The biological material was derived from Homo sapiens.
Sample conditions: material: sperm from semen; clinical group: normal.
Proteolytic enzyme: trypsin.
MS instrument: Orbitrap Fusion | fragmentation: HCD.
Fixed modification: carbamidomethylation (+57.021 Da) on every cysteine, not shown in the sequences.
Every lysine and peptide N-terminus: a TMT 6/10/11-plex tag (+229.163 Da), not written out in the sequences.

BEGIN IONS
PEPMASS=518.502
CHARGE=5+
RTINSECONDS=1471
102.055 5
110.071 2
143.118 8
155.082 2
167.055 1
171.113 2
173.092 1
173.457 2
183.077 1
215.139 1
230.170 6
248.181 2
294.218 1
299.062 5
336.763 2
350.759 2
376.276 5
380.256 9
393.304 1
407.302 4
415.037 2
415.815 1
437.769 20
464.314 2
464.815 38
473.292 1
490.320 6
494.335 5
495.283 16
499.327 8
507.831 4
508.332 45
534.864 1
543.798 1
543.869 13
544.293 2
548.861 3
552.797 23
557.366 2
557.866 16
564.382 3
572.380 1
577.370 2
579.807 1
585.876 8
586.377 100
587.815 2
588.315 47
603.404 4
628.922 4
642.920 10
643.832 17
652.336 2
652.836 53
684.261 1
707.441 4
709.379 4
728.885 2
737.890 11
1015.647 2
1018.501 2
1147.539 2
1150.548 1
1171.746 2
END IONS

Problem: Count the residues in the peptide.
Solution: Peptide length = 17 residues.

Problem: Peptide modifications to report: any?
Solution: No, none to report.

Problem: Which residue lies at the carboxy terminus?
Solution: K = lysine.

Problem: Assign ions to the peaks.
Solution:
m/z 376.276: y1 +K
m/z 490.320: y2 +N
m/z 603.404: y3 +L
m/z 380.256: y4^2 +R
m/z 437.769: y5^2 +D
m/z 495.283: y6^2 +D
m/z 552.797: y7^2 +D
m/z 588.315: y8^2 +A
m/z 652.836: y9^2 +E
m/z 709.379: y10^2 +I
m/z 737.890: y11^2 +G
m/z 294.218: b1^2 +K
m/z 350.759: b2^2 +I
m/z 407.302: b3^2 +L
m/z 464.815: b4^2 +D
m/z 1015.647: b5 +S
m/z 508.332: b5^2
m/z 557.866: b6^2 +V
m/z 1171.746: b7 +G
m/z 586.377: b7^2
m/z 642.920: b8^2 +I
m/z 707.441: b9^2 +E
m/z 473.292: y2-NH3
m/z 579.807: y8-NH3^2
m/z 643.832: y9-H2O^2
m/z 728.885: y11-H2O^2
m/z 499.327: b5-H2O^2
m/z 548.861: b6-H2O^2
m/z 577.370: b7-H2O^2
m/z 143.118: int. GI-CO
m/z 171.113: int. GI
m/z 102.055: Imm-E
m/z 230.170: tag ion

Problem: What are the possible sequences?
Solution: KILDSVGIEADDDRLNK 0.99

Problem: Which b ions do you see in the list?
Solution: b1, b2, b3, b4, b5, b6, b7, b8 and b9.

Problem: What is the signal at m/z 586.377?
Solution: m/z 586.377: b7^2, the first 7 residues (KILDSVG), charge 2+.

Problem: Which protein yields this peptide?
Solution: Large ribosomal subunit protein P2 (RPLP2, P05387), residues 25 to 41.

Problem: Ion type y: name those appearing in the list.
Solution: y1, y2, y3, y4, y5, y6, y7, y8, y9, y10 and y11.